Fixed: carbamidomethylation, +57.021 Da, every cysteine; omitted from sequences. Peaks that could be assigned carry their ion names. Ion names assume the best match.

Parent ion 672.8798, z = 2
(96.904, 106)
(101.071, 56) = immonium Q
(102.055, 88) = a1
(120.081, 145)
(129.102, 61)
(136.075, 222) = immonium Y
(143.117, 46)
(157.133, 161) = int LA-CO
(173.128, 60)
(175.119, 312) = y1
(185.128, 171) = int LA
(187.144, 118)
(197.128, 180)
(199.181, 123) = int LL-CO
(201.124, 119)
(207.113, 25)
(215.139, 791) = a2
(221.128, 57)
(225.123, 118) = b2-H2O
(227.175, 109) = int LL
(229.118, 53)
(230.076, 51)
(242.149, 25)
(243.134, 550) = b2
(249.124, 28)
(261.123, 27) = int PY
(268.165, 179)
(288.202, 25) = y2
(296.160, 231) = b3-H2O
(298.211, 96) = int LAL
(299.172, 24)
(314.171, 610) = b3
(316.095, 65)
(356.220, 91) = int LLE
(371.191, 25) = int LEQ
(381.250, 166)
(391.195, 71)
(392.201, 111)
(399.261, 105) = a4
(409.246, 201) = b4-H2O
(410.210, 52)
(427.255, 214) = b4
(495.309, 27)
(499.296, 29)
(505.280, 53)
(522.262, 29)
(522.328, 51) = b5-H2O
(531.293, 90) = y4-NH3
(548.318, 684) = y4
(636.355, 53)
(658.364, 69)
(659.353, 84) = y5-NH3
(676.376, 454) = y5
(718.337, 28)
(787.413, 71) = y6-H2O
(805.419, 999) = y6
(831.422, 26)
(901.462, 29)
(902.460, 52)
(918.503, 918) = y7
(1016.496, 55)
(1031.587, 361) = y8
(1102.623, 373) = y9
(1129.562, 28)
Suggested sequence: ELALLEQPYIR
Match probability: 99%
Elemental formula: C62H101N15O18
Calculated mass: 1343.7449 Da

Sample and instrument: Sample species: Phormidium sp. OSCR. Recorded for this sample: material: cell pellet; treatment: 13C-bicarbonate (2% 13C); setting: stirred photobioreactor, 16:8 h light:dark. The digestion used trypsin. Mass spectrometer Q Exactive, fragmentation HCD.